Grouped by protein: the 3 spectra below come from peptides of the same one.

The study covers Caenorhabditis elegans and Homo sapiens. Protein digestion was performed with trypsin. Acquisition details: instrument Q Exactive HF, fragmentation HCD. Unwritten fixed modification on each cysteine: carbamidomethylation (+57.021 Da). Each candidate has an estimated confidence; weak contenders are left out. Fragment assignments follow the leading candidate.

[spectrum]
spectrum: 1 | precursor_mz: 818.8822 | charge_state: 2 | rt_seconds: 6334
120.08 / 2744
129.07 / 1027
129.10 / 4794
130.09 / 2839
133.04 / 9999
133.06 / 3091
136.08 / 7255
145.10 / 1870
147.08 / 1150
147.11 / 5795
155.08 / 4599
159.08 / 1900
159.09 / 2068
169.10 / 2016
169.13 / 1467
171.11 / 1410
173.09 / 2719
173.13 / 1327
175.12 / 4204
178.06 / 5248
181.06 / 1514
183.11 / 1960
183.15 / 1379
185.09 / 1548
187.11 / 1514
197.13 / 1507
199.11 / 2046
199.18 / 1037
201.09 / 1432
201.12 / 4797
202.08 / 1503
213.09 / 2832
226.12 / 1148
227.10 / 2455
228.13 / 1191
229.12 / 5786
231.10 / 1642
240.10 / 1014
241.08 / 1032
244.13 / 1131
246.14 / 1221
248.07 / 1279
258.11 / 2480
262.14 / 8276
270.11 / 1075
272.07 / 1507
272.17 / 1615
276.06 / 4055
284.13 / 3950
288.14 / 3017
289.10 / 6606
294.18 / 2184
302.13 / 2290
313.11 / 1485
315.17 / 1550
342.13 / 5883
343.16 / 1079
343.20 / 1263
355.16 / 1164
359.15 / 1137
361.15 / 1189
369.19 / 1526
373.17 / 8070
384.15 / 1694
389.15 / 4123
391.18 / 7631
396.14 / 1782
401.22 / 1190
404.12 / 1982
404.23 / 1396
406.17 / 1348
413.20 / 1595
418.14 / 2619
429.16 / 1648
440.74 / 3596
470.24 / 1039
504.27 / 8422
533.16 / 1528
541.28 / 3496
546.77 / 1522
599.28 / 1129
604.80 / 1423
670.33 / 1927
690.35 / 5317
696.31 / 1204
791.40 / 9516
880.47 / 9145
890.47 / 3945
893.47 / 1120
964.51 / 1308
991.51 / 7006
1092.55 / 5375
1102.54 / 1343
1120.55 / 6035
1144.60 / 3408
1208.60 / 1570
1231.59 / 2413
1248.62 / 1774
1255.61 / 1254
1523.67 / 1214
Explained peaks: {"129.10": "y1-H2O", "130.09": "y1-NH3", "133.04": "imm. C(cam)", "147.11": "y1", "159.09": "imm. W", "201.12": "a2", "229.12": "b2", "244.13": "y2-H2O", "262.14": "y2", "361.15": "a3", "373.17": "y3-H2O", "389.15": "b3", "391.18": "y3", "401.22": "int(TWI)", "404.12": "int(DCQ)", "418.14": "int(CQE)", "504.27": "y4", "533.16": "int(DCQE)", "690.35": "y5", "696.31": "y11-NH3++", "791.40": "y6", "890.47": "y7", "991.51": "y8", "1102.54": "y9-H2O", "1120.55": "y9", "1231.59": "y10-NH3", "1248.62": "y10", "1523.67": "y12"}
Sequence: IDCQETVTWIEDK [high]

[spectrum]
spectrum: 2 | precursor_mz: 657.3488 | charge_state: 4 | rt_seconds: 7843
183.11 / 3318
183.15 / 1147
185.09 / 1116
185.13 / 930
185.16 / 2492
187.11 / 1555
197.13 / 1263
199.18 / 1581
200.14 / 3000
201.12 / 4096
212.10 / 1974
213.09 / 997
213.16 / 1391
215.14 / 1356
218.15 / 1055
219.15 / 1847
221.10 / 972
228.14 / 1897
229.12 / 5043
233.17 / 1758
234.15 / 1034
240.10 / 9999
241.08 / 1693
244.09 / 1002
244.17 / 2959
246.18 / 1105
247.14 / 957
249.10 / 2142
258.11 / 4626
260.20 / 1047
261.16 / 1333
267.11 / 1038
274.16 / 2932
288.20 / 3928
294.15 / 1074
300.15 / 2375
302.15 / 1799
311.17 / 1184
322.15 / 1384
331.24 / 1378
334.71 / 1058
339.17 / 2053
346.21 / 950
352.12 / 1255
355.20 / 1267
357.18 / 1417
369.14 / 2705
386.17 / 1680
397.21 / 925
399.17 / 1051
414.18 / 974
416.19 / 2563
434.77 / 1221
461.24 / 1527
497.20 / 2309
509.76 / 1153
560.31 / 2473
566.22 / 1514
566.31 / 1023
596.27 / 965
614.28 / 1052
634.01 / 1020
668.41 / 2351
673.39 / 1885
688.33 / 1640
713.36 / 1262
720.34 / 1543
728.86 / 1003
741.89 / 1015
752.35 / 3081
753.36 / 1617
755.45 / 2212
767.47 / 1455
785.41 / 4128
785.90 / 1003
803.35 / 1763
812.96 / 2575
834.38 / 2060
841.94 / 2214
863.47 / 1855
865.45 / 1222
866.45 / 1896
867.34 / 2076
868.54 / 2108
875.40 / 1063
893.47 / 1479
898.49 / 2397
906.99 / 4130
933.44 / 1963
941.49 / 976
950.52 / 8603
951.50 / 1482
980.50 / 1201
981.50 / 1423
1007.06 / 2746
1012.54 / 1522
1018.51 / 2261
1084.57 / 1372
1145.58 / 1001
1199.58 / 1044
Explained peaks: {"200.14": "y2-H2O", "201.12": "y2-NH3", "218.15": "y2", "240.10": "b2-H2O", "241.08": "b2-NH3", "258.11": "b2", "331.24": "y3", "334.71": "y6++", "339.17": "int(EQV-H2O)", "357.18": "int(EQV)", "369.14": "b3-H2O", "386.17": "int(QEQ)", "434.77": "y8++", "497.20": "b4-H2O", "596.27": "b5-H2O", "614.28": "b5", "634.01": "y18+++", "668.41": "y6", "755.45": "y14++", "767.47": "y7", "812.96": "y15++", "863.47": "y16++", "868.54": "y8", "898.49": "y17-NH3++", "906.99": "y17++", "941.49": "y18-H2O++", "950.52": "y18++", "1007.06": "y19++"}
Sequence: EQEQVLSSTDTGRDIVTVSHLLAK [high]

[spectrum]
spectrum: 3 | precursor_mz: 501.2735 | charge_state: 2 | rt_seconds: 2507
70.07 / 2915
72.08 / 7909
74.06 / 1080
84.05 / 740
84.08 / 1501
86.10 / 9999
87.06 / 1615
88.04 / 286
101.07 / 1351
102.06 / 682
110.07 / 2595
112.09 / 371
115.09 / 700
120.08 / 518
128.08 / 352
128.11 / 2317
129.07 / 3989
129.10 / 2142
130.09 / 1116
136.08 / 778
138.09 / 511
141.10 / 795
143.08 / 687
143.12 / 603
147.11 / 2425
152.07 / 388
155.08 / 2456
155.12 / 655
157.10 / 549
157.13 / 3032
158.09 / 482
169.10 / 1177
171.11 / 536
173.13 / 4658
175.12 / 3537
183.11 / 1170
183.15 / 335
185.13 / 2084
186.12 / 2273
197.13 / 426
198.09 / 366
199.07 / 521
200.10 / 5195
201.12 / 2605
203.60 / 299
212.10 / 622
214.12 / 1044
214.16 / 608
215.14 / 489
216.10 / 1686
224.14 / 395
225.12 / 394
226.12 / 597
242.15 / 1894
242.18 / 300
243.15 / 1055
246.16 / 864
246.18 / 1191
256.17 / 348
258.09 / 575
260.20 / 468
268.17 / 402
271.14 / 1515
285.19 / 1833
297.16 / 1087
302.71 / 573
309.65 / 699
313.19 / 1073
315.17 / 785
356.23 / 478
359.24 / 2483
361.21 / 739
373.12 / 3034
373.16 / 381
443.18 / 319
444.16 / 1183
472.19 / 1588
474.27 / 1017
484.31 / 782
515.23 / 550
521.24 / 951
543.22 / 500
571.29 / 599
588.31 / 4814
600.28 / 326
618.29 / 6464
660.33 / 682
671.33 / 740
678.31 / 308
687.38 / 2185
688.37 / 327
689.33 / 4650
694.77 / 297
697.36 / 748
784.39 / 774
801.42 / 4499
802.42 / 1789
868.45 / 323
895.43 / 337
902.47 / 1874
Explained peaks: {"72.08": "imm. V", "74.06": "imm. T", "86.10": "imm. L/I", "87.06": "imm. N", "88.04": "imm. D", "112.09": "imm. R-NH3", "158.09": "y1-NH3", "173.13": "a2", "175.12": "y1", "183.11": "b2-H2O", "201.12": "b2", "246.16": "y2", "297.16": "b3-H2O", "315.17": "b3", "359.24": "y3", "474.27": "y4", "571.29": "y5-NH3", "588.31": "y5", "687.38": "y6", "784.39": "y7-NH3", "801.42": "y7", "902.47": "y8"}
Sequence: VTNVNDLAR [high]

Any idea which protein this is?
Spectrin beta chain (unc-70, E0AHA7, Caenorhabditis elegans).